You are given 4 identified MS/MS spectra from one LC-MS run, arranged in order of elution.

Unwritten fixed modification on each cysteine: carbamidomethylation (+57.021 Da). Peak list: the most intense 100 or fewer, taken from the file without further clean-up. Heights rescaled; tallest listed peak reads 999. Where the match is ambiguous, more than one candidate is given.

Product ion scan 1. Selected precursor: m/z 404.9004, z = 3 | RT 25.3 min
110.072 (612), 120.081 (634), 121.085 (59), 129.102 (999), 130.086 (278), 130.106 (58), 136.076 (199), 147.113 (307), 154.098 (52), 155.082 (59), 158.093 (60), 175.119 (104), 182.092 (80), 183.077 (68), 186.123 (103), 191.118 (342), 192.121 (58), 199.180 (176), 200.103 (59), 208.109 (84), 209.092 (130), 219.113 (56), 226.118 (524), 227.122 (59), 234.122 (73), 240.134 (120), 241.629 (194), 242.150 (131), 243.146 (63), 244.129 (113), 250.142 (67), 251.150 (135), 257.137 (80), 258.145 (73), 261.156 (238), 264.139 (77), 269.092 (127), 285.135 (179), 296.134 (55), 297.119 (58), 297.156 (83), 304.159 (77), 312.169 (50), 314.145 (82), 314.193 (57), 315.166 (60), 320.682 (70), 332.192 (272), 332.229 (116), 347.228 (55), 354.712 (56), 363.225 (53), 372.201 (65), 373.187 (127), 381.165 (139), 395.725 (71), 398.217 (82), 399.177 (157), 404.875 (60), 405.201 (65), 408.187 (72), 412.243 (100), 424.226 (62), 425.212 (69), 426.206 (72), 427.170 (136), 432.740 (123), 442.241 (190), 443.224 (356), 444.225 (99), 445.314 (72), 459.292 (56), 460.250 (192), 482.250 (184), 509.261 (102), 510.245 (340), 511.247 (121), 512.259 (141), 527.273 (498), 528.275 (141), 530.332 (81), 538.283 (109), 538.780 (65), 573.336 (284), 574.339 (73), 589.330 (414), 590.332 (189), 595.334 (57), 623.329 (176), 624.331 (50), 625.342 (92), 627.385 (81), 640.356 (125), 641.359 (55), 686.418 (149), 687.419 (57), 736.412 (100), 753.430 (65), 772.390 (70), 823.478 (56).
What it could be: {"KNFHLIQANK": "98%"}
Assigned peaks: immonium H (110.072); immonium F (120.081); immonium F M+1 (121.085); y(1)-H2O (129.102); y(1)-NH3 (130.086); y(1)-H2O M+1 (130.106); y(1) (147.113); int. QA (200.103); b(2)-NH3 (226.118); b(2)-NH3 M+1 (227.122); int. IQ (242.150); b(2) (243.146); y(2)-NH3 (244.129); int. HL (251.150); int. FH-CO (257.137); y(2) (261.156); b(4)²⁺ (264.139); int. FH (285.135); b(5)-NH3²⁺ (312.169); int. QAN (314.145); y(3)-NH3 (315.166); b(5)²⁺ (320.682); y(3) (332.192); b(3)-H2O (372.201); b(3)-NH3 (373.187); int. FHL (398.217); int. NFH (399.177); y(7)²⁺ (412.243); b(7)-NH3²⁺ (432.740); y(4)-H2O (442.241); y(4)-NH3 (443.224); y(4)-NH3 M+1 (444.225); y(4) (460.250); b(4)-H2O (509.261); b(4)-NH3 (510.245); b(4)-NH3 M+1 (511.247); int. NFHL (512.259); b(4) (527.273); b(4) M+1 (528.275); y(5) (573.336); y(5) M+1 (574.339); b(5)-NH3 (623.329); b(5)-NH3 M+1 (624.331); b(5) (640.356); b(5) M+1 (641.359); y(6) (686.418); y(6) M+1 (687.419); b(6)-NH3 (736.412); y(7) (823.478)

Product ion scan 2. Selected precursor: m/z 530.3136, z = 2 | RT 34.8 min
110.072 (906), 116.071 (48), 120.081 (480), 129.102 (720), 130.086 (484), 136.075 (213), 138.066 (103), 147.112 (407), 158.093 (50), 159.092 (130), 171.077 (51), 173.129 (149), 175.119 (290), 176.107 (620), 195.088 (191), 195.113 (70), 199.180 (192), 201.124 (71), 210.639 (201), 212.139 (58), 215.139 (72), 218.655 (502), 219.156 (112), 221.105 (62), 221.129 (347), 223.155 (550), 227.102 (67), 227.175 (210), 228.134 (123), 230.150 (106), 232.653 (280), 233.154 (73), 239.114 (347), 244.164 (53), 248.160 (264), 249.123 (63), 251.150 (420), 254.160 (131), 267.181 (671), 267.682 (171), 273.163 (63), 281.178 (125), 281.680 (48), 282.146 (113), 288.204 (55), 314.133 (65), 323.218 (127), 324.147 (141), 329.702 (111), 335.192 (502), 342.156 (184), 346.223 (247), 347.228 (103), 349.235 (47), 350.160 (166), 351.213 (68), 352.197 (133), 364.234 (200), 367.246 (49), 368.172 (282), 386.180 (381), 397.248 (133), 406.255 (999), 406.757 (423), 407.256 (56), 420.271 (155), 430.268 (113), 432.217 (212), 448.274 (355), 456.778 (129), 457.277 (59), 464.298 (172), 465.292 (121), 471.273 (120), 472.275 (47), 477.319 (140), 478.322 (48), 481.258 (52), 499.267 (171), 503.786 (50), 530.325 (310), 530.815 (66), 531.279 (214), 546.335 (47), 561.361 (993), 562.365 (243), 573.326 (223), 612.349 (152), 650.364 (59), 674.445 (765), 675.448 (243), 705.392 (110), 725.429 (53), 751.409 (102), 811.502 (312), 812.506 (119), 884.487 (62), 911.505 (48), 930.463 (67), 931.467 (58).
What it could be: {"FTHILLSTK": "99%"}
Assigned peaks: immonium H (110.072); immonium F (120.081); y(1)-H2O (129.102); y(1)-NH3 (130.086); y(1) (147.112); int. LS-CO (173.129); int. IL-CO (199.180); int. LS (201.124); int. TH-H2O (221.105); a(2) (221.129); int. HI-CO (223.155); int. IL (227.175); y(2)-H2O (230.150); int. TH (239.114); y(2) (248.160); b(2) (249.123); int. HI (251.150); y(3) (335.192); int. THI (352.197); int. HIL (364.234); b(3)-H2O (368.172); b(3) (386.180); y(7)-H2O²⁺ (397.248); y(7)²⁺ (406.255); y(7)²⁺ M+1 (406.757); y(7)²⁺ M+2 (407.256); y(4)-H2O (430.268); y(4) (448.274); y(8)²⁺ (456.778); y(8)²⁺ M+1 (457.277); a(4) (471.273); a(4) M+1 (472.275); int. HILL (477.319); int. HILL M+1 (478.322); b(4)-H2O (481.258); b(4) (499.267); y(5) (561.361); y(5) M+1 (562.365); b(5) (612.349); y(6) (674.445); y(6) M+1 (675.448); b(6) (725.429); y(7) (811.502); y(7) M+1 (812.506)

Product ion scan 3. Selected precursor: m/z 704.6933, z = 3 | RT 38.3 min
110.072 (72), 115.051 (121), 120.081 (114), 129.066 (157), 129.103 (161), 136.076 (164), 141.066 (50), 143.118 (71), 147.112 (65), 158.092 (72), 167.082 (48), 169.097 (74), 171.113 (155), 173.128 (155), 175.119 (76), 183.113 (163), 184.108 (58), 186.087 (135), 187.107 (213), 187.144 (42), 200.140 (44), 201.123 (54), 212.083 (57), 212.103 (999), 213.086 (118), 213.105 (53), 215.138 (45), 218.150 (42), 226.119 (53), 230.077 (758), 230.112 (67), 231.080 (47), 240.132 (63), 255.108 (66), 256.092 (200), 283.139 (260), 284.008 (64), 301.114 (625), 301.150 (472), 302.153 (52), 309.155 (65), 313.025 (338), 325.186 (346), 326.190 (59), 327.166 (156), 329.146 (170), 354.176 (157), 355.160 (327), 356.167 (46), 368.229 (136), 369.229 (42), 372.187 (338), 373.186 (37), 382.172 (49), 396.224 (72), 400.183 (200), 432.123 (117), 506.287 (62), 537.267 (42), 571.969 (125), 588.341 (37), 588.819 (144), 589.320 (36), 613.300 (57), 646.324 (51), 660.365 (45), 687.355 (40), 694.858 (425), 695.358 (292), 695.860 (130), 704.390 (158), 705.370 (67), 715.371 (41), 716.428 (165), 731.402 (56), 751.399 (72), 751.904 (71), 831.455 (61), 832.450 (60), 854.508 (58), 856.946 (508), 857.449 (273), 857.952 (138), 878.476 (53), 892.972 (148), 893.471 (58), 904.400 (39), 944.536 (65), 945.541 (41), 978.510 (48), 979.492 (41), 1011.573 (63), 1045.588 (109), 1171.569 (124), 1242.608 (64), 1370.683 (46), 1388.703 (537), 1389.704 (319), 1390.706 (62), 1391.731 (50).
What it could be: {"GGDVAPNLPDMTLDKEQIAK": "99%"}
Assigned peaks: b(2) (115.051); y(1)-H2O (129.103); y(1) (147.112); y(2)-H2O (200.140); y(2)-NH3 (201.123); y(2) (218.150); b(3) (230.077); b(3) M+1 (231.080); int. APN (283.139); a(4) (301.150); a(4) M+1 (302.153); int. PNL (325.186); int. PNL M+1 (326.190); b(4) (329.146); a(5) (372.187); b(5)-H2O (382.172); int. APNL (396.224); b(5) (400.183); int. PNLPD (537.267); y(5) (588.341); y(10)²⁺ (588.819); y(10)²⁺ M+1 (589.320); y(11)²⁺ (646.324); y(12)²⁺ (694.858); y(12)²⁺ M+1 (695.358); y(12)²⁺ M+2 (695.860); y(6) (716.428); y(13)²⁺ (751.399); y(13)²⁺ M+1 (751.904); y(7) (831.455); y(15)²⁺ (856.946); y(15)²⁺ M+1 (857.449); y(15)²⁺ M+2 (857.952); y(8) (944.536); y(8) M+1 (945.541); y(9) (1045.588); y(12)-H2O (1370.683); y(12) (1388.703); y(12) M+1 (1389.704); y(12) M+2 (1390.706)

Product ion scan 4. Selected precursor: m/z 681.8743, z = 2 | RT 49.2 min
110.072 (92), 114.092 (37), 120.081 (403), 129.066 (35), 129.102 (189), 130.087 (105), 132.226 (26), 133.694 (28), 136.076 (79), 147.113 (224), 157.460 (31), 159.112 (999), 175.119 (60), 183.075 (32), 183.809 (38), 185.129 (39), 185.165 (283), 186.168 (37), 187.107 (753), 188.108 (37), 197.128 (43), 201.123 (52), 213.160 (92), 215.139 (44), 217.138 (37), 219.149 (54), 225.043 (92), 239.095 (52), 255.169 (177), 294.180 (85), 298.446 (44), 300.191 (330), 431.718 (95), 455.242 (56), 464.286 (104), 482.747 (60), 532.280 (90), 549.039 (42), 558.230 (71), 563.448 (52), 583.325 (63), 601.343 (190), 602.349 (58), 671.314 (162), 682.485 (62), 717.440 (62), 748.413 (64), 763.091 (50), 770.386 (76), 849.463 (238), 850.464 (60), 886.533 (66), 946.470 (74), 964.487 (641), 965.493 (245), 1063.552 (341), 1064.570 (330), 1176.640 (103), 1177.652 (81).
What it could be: {"SVIVDTFHGLFK": "99%"}
Assigned peaks: immonium H (110.072); immonium F (120.081); y(1)-H2O (129.102); y(1)-NH3 (130.087); y(1) (147.113); a(2) (159.112); int. VI-CO (185.165); int. VI-CO M+1 (186.168); b(2) (187.107); b(2) M+1 (188.108); int. VI (213.160); y(2) (294.180); b(3) (300.191); int. FHGL (455.242); y(4) (464.286); y(8)²⁺ (482.747); y(9)²⁺ (532.280); y(5) (601.343); y(5) M+1 (602.349); y(6) (748.413); y(7) (849.463); y(7) M+1 (850.464); y(8)-H2O (946.470); y(8) (964.487); y(8) M+1 (965.493); y(9) (1063.552); y(10) (1176.640); y(10) M+1 (1177.652)

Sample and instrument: Organism: Homo sapiens. Note that fragmentation was by HCD.